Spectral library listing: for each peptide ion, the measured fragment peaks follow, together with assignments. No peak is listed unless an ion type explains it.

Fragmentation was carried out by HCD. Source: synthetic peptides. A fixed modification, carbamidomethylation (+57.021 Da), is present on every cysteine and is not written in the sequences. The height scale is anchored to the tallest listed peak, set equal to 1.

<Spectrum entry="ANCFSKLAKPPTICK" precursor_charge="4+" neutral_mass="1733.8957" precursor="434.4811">
<mz>120.081 129.102 130.086 133.043 147.113 169.061 186.087 200.139 275.081 307.143 358.194 414.914 420.229 422.242 430.225 430.476 457.760 463.936 514.303 517.279 521.276 555.294 578.352 618.328 621.866 695.401 715.381 804.371 821.399</mz>
<relInt>0.16 0.69 0.06 0.08 0.16 0.14 0.14 0.07 0.11 0.12 1.00 0.11 0.07 0.07 0.18 0.10 0.06 0.12 0.20 0.67 0.08 0.67 0.06 0.33 0.12 0.19 0.63 0.07 0.05</relInt>
<assignment>"imm. F" "y1-18" "y1-17" "imm. C(cam)" "y1" "b2-17" "b2" "internal AK" "internal NC" "y2" "y6^2" "y11^3" "y3" "y7^2" "precursor-17^4" "precursor-17^4 iso1" "y8^2" "y12^3" "y9^2" "y13^3" "y4" "y14^3" "y10^2" "y5" "y11^2" "y12^2" "y6" "b7-17" "b7"</assignment>
</Spectrum>
Assignment confidence: 0.99